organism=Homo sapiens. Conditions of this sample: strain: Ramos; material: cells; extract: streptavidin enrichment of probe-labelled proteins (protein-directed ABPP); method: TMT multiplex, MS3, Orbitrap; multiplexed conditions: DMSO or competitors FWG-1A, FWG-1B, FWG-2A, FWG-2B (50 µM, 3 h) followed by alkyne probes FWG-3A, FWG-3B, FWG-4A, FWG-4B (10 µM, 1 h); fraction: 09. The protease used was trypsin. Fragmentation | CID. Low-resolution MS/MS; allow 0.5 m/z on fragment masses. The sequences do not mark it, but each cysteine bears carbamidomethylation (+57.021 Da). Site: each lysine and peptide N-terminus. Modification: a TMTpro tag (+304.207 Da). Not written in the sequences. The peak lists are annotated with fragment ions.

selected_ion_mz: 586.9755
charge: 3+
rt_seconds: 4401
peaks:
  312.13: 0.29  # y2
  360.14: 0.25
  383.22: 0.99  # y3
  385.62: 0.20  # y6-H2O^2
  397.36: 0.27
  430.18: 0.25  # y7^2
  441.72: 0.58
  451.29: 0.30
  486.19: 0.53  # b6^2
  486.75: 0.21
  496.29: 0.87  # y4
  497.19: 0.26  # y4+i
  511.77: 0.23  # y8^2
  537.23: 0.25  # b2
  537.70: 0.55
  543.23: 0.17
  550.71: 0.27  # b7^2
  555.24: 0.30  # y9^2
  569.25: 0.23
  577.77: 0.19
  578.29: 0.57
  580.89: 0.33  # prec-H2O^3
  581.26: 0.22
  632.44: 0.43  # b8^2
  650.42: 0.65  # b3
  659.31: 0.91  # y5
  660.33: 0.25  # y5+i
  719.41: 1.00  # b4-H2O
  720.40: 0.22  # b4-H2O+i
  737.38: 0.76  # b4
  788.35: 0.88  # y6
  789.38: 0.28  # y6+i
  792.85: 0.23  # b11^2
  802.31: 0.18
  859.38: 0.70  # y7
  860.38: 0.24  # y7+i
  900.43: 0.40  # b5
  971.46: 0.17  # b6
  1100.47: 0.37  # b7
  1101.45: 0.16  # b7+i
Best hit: MTLSYAEYLAHR [very strong]
Matched intensity: 77%
Residues the ladder does not order: M1-T2